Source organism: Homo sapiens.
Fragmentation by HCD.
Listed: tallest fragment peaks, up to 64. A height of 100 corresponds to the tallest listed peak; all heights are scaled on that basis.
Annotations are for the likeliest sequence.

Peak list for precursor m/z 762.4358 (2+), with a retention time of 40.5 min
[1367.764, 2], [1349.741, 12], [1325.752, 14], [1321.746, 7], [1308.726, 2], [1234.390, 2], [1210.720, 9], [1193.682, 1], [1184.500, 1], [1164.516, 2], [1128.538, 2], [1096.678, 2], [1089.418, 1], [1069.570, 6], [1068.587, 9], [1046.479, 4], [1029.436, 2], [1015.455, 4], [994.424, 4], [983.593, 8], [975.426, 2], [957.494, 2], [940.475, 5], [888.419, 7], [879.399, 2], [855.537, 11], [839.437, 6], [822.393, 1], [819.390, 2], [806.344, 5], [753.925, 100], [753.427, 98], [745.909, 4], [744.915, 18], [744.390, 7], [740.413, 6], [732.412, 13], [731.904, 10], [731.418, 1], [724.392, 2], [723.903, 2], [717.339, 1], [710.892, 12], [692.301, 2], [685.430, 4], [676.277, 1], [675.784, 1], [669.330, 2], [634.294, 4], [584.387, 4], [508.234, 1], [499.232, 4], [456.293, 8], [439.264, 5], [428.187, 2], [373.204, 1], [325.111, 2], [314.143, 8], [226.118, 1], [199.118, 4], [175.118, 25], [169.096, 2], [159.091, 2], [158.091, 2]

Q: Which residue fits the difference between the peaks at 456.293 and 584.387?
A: The gap is 128.094, which matches lysine (K), residue mass 128.095.

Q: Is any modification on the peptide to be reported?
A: Yes, this peptide carries acetylation on the N-terminus.

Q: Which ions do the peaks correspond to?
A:
* 175.12 = y1
* 456.29 = y4
* 584.39 = y5
* 685.43 = y6
* 855.54 = y8
* 983.59 = y9
* 1096.68 = y10
* 1210.72 = y11
* 1325.75 = y12
* 199.12 = b1
* 314.14 = b2
* 428.19 = b3
* 669.33 = b5
* 839.44 = b7
* 940.48 = b8
* 1068.59 = b9
* 1349.74 = b12
* 158.09 = y1-NH3
* 439.26 = y4-NH3
* 1193.68 = y11-NH3
* 1308.73 = y12-NH3
* 822.39 = b7-NH3
* 1321.75 = a12
* 753.43 = precursor-H2O++
* 753.93 = precursor-NH3++
* 169.10 = PA internal

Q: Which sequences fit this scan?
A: [+42.0106]-RDNIQGITKPAIR [secure]